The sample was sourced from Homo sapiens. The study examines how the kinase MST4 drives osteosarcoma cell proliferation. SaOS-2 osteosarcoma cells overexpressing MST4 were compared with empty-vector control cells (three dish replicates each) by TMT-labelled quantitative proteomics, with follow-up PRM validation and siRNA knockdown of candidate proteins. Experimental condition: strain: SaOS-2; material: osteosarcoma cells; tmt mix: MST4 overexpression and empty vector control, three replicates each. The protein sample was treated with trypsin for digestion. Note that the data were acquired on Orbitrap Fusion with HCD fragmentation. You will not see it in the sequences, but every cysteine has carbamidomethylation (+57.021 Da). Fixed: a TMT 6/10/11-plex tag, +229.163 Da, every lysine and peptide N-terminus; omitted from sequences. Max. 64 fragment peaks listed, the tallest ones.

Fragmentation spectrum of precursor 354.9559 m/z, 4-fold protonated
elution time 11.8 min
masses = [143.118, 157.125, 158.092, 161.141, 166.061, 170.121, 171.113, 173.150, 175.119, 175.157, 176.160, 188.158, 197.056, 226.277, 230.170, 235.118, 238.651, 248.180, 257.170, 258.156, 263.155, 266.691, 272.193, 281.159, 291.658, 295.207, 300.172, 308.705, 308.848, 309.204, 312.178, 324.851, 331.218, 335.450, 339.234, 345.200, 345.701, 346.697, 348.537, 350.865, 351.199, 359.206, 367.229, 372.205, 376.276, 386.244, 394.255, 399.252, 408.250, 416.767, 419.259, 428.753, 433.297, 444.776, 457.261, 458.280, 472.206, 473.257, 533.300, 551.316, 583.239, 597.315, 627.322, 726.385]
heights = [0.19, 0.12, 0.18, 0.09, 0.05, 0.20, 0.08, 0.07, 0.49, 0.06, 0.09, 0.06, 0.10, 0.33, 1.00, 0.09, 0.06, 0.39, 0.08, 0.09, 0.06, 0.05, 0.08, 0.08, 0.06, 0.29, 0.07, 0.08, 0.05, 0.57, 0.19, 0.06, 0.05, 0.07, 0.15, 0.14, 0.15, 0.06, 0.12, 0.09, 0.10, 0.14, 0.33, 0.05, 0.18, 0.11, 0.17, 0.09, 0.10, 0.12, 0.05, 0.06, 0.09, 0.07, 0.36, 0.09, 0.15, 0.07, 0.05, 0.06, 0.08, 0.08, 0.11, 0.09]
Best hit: HHGLVERPSR [confident, 99%]
Elemental formula: C58[13C]4H102N21[15N]O16
Calculated monoisotopic mass: 1415.7949 Da
Error: -0.3 ppm
Intensity explained: 36%
Cleavages seen: 6 of 9
From protein: CREB-regulated transcription coactivator 3 (CRTC3, Q6UUV7)
Observed mass: 1415.794 Da
Stretches of unproven order: L4-E6, P8-S9
What each peak is: 175.119 = y1; 359.206 = y3; 258.156 = y4 2+; 428.753 = y7 2+; 457.261 = y8 2+; 350.865 = y9 3+; 367.229 = b1; 281.159 = b3 2+; 158.092 = y1-NH3; 627.322 = y5-NH3; 726.385 = y6-NH3; 339.234 = a1; 230.170 = tag ion; 351.199 = y9 3+ isotope